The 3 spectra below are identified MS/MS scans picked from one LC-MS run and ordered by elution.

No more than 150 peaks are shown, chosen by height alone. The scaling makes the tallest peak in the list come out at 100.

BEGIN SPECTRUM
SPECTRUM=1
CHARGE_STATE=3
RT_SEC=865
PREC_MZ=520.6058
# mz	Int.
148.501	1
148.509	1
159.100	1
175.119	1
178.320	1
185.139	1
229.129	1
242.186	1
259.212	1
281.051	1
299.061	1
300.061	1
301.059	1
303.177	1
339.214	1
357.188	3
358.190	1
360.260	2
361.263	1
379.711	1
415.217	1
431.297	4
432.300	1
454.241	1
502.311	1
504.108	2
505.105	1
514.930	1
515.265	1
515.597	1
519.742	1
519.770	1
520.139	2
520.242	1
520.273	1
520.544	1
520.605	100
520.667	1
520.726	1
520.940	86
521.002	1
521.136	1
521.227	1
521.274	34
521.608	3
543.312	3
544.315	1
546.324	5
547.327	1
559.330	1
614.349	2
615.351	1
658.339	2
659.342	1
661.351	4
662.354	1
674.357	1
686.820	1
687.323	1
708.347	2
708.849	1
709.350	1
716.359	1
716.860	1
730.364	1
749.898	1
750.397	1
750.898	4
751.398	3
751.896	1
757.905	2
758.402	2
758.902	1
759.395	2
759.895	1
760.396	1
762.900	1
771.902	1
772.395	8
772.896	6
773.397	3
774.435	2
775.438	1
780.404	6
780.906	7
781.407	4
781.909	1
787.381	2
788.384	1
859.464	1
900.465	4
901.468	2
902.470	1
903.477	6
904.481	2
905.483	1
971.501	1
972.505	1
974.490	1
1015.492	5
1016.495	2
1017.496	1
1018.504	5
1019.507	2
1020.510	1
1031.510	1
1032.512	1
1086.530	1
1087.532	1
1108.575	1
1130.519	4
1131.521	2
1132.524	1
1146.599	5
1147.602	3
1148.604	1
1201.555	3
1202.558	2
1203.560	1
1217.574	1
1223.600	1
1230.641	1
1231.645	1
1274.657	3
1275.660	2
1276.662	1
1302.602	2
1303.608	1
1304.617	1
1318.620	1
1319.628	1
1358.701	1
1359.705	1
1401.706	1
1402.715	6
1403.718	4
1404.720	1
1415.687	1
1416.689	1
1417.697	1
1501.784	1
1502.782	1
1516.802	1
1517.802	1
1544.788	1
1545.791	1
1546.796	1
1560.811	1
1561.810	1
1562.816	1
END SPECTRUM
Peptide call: KLTADDLEDKQQR
Probability correct: 0.99
Calculated monoisotopic mass: 1558.7951 Da; Error: +0.3 ppm; Share of listed intensity explained: 74%; Bonds covered: 12 of 12; Order taken from the database: none
Interpreted peaks: 159.100 z1; 175.119 y1; 242.186 b2; 259.212 c2; 303.177 y2; 360.260 c3; 361.263 c3 M+1; 415.217 z3; 431.297 c4; 432.300 c4 M+1; 514.930 precursor-NH3 3+; 515.265 precursor-NH3 3+ M+1; 515.597 precursor-NH3 3+ M+2; 520.605 precursor 3+; 520.940 precursor 3+ M+1; 543.312 z4; 544.315 z4 M+1; 546.324 c5; 547.327 c5 M+1; 559.330 y4; 658.339 z5; 659.342 z5+H; 661.351 c6; 662.354 c6 M+1; 674.357 y5; 708.347 z12 2+; 708.849 z12 2+ M+1; 709.350 z12 2+ M+2; 716.359 y12 2+; 716.860 y12 2+ M+1; 780.404 precursor 2+; 780.906 precursor 2+ M+1; 781.407 precursor 2+ M+2; 781.909 precursor 2+ M+3; 787.381 z6; 788.384 z6+H; 900.465 z7; 901.468 z7+H; 902.470 c8-H; 903.477 c8; 904.481 c8 M+1; 905.483 c8 M+2; 1015.492 z8; 1016.495 z8+H; 1017.496 c9-H; 1018.504 c9; 1019.507 c9 M+1; 1020.510 c9 M+2; 1031.510 y8; 1032.512 y8 M+1; 1130.519 z9; 1131.521 z9+H; 1132.524 z9+H M+1; 1146.599 c10; 1147.602 c10 M+1; 1148.604 c10 M+2; 1201.555 z10; 1202.558 z10+H; 1203.560 z10+H M+1; 1217.574 y10; 1274.657 c11; 1275.660 c11 M+1; 1276.662 c11 M+2; 1302.602 z11; 1303.608 z11+H; 1304.617 z11+H M+1; 1318.620 y11; 1319.628 y11 M+1; 1401.706 c12-H; 1402.715 c12; 1403.718 c12 M+1; 1404.720 c12 M+2; 1415.687 z12; 1416.689 z12+H; 1417.697 z12+H M+1

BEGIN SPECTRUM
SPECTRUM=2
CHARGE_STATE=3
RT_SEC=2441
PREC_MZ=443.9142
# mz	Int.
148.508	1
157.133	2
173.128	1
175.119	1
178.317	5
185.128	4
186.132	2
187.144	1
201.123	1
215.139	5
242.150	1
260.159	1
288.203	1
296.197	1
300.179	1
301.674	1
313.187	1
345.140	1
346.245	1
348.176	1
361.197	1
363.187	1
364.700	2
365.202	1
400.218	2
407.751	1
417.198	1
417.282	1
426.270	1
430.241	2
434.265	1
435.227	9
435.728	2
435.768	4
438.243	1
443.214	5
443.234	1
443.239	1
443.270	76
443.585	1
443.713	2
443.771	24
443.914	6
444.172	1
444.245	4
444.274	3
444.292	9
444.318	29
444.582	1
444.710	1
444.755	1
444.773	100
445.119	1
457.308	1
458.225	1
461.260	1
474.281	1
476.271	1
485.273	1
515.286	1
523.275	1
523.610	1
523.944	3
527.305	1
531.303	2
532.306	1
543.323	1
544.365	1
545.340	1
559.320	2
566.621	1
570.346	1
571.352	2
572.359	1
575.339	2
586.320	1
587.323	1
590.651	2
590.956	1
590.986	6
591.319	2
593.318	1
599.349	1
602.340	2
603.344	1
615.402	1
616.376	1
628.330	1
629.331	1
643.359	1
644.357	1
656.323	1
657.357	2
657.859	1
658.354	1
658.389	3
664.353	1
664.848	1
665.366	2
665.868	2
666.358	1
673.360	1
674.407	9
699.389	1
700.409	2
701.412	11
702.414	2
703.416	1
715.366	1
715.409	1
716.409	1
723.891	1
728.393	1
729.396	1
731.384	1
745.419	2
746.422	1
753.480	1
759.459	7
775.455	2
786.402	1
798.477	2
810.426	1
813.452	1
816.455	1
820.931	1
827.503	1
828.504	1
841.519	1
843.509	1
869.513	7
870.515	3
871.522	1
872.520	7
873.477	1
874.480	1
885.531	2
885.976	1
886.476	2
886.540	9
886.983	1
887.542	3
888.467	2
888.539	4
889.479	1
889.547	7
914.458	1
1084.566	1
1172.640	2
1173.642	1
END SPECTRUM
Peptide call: KTVAQAEAGLWR
Probability correct: 0.99
Calculated monoisotopic mass: 1328.7201 Da; Error: +0.5 ppm; Share of listed intensity explained: 11%; Bonds covered: 10 of 11; Order taken from the database: K1-T2
Interpreted peaks: 175.119 y1; 300.179 b6 2+; 301.674 y5 2+; 346.245 c3; 361.197 y2; 364.700 b7 2+; 365.202 b7 2+ M+1; 400.218 b8 2+; 417.282 c4; 443.914 precursor 3+; 444.245 precursor 3+ M+1; 474.281 y3; 476.271 b10-H2O 2+; 485.273 b10 2+; 515.286 z4; 531.303 y4; 532.306 y4 M+1; 545.340 c5; 571.352 a6; 572.359 a6 M+1; 586.320 z5; 587.323 z5 M+1; 599.349 b6; 602.340 y5; 603.344 y5 M+1; 616.376 c6; 665.366 precursor 2+; 665.868 precursor 2+ M+1; 715.366 z6; 728.393 b7; 729.396 b7 M+1; 731.384 y6; 745.419 c7; 746.422 c7 M+1; 786.402 z7; 816.455 c8; 873.477 c9; 874.480 c9 M+1; 914.458 z8; 1084.566 z10; 1172.640 c11; 1173.642 c11 M+1
Likely interfering peptide: ITVVLSEK [z=2] - 215.139 b2; 363.187 y3; 575.339 y5; 674.407 y6; 775.455 y7

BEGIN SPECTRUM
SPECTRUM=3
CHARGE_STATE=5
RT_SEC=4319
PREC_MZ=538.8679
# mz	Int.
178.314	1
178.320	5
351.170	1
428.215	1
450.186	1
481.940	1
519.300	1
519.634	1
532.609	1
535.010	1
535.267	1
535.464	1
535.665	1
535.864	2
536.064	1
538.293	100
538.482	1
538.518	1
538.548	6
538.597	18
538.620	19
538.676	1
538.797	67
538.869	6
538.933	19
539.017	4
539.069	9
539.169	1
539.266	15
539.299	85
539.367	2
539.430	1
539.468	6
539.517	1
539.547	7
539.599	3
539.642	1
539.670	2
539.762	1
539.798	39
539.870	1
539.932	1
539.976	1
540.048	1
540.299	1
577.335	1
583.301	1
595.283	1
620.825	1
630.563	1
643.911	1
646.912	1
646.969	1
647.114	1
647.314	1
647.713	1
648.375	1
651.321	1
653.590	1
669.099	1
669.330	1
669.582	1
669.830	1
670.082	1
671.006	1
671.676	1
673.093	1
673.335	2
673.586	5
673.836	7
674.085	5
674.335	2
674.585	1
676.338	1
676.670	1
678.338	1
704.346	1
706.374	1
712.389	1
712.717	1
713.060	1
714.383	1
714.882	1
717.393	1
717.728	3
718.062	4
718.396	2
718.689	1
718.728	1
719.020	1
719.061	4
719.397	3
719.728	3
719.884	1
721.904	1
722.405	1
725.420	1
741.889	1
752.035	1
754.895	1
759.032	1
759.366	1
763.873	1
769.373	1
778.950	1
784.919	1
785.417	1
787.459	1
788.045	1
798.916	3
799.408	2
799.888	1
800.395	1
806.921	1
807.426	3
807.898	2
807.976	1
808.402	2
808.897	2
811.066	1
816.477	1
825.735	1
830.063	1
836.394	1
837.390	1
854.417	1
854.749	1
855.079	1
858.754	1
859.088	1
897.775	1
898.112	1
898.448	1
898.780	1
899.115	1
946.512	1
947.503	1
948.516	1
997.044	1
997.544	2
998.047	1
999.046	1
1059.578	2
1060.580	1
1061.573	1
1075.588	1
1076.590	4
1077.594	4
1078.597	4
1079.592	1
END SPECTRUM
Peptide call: TATFM[Oxidation]PKPLYGDNGSGMHVHVSISK
Probability correct: 0.85
Also possible: none of these, probability 0.15
Calculated monoisotopic mass: 2689.2992 Da; Error: +1.4 ppm; Share of listed intensity explained: 11%; Bonds covered: 7 of 24; Order taken from the database: T1-F4, M5-L9, Y10-G11, N13-G14, S15-H18, V19-S24
Interpreted peaks: 535.267 precursor-H2O 5+; 535.464 precursor-NH3 5+; 535.665 precursor-NH3 5+ M+1; 535.864 precursor-NH3 5+ M+2; 536.064 precursor-NH3 5+ M+3; 538.869 precursor 5+; 539.069 precursor 5+ M+1; 539.266 precursor 5+ M+2; 583.301 z11 2+; 620.825 c11 2+; 646.969 c18 3+; 673.335 precursor 4+; 673.586 precursor 4+ M+1; 673.836 precursor 4+ M+2; 674.085 precursor 4+ M+3; 678.338 c12 2+; 752.035 z21 3+; 763.873 c14 2+; 836.394 z16 2+; 854.417 c24 3+; 854.749 c24 3+ M+1; 855.079 c24 3+ M+2
Likely interfering peptide: AGDIAALIGM[Oxidation]K [z=2] - 351.170 y3; 428.215 b5; 577.335 y5; 648.375 y6; 725.420 b8

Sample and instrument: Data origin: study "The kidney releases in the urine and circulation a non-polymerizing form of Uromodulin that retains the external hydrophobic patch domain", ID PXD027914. Recorded for this sample: organism: Homo sapiens; method: Orbitrap Fusion Lumos, trypsin digest, EThcD. Protease: trypsin. Note that fragmentation was by EThcD.